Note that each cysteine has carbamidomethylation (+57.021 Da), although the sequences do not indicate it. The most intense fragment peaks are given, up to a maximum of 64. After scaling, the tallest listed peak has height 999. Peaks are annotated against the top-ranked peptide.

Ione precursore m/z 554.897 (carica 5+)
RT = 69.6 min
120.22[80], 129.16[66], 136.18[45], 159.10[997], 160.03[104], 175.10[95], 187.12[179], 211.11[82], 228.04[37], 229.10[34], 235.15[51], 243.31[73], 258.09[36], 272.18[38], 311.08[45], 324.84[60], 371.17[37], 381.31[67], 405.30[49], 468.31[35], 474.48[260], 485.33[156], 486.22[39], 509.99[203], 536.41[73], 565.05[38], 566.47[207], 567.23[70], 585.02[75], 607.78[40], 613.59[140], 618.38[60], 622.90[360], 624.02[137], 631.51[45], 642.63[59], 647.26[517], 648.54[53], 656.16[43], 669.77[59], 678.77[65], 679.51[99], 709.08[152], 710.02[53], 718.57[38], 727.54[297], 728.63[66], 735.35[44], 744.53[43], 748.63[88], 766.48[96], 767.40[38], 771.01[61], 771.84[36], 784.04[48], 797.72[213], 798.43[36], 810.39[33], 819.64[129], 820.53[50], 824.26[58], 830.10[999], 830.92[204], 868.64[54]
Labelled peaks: 175.10 is y1 +R, 485.33 is y4 +PGR, 474.48 is y7(2+) +WLY, 509.99 is y8(2+) +A, 566.47 is y9(2+) +L, 709.08 is y12(2+) +GLD, 766.48 is y13(2+) +D, 748.63 is y19(3+), 830.10 is y21(3+) +PF, 187.12 is b2 +SV, 468.31 is y4-17, 797.72 is y20(3+) or b7, 120.22 is imm(F), 136.18 is imm(Y), 159.10 is imm(W), 486.22 is y4 M+1
Possible identities:
1. SVPPFLRTHGFDGLDLAWLYPGRR [0.99]
PTMs: none | Molecular formula: C130H192N36O32 | Monoisotopic mass: 2769.4503 Da | Intensity explained: 49% | Cleavages seen: 10 of 23 | Taxon: Homo sapiens | Order not shown by the fragments: S1-V2, P4-F5, L6-F11, G13-D15, W18-Y20, P21-R23

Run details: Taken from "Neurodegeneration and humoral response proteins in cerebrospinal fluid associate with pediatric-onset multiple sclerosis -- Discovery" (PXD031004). Organism: Homo sapiens. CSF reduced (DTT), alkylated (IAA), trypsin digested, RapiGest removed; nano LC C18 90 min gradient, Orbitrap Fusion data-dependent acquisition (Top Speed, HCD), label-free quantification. The sample: material: cerebrospinal fluid; time: first demyelinating attack. The protease here was trypsin. The measurements were made on Orbitrap Fusion. Fragment m/z values are accurate only to about 0.5.